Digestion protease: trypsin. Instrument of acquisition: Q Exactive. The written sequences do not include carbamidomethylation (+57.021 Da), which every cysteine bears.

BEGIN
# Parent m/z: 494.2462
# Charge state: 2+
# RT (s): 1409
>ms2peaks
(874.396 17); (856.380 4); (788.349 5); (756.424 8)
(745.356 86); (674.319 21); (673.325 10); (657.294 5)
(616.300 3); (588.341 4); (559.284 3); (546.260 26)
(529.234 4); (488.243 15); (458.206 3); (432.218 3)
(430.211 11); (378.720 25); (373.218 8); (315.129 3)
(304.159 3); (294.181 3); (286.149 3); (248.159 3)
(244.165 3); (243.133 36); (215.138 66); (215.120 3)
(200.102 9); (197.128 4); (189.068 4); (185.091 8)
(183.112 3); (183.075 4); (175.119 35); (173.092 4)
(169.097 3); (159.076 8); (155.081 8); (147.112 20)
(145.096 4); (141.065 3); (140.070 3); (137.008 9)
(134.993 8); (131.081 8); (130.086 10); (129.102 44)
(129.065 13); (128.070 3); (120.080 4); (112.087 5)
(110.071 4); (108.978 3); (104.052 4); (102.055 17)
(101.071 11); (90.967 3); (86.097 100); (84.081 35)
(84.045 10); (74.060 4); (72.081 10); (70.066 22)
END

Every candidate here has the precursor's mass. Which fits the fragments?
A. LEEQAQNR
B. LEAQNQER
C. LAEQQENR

B
Per candidate, the matched b and y ions number 4 for A, 8 for B and 4 for C.

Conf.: high
What each peak is: E-H2O immonium = 84.05, L/I immonium = 86.10, Q immonium = 101.07, E immonium = 102.06, R-NH3 immonium = 112.09, y1 = 175.12, AQ internal = 200.10, a2 = 215.14, b2 = 243.13, y2-H2O = 286.15, y2 = 304.16, y3 = 432.22, y4-NH3 = 529.23, y4 = 546.26, y5-NH3 = 657.29, y5 = 674.32, y6 = 745.36, y7-H2O = 856.38, y7 = 874.40